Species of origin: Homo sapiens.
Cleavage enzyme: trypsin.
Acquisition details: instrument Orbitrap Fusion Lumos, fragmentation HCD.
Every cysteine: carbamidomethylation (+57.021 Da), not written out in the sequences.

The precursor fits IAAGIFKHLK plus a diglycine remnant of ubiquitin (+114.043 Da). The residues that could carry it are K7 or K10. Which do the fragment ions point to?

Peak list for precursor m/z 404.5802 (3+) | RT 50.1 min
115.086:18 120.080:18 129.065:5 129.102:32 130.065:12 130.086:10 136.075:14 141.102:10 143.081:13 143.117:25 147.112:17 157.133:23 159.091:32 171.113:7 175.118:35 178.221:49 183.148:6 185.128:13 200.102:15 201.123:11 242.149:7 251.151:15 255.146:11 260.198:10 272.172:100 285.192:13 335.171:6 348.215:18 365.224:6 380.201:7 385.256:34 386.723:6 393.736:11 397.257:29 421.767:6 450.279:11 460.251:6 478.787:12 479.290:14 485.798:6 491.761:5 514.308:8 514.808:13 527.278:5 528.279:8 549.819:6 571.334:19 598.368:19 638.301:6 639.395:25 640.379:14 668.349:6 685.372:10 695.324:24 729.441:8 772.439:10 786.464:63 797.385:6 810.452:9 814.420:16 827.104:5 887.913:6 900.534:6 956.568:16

The ion evidence from y1 at 147.112, y2 at 260.198 and y3 at 397.257 matches a modified K7 and not a modification on K10. It is on K7, making the peptide IAAGIFK[GG]HLK.

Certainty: 0.99
Annotated peaks: y1 at 147.112; y2 at 260.198; y3 at 397.257; y4 at 639.395; y5 at 786.464; y5²⁺ at 393.736; y6²⁺ at 450.279; y7 at 956.568; y7²⁺ at 478.787; y8²⁺ at 514.308; y9²⁺ at 549.819; b2 at 185.128; y1-H2O at 129.102; y1-NH3 at 130.086; a2 at 157.133; internal AAG at 200.102; internal AGI at 242.149; imm(F) at 120.080; y7²⁺ isotope at 479.290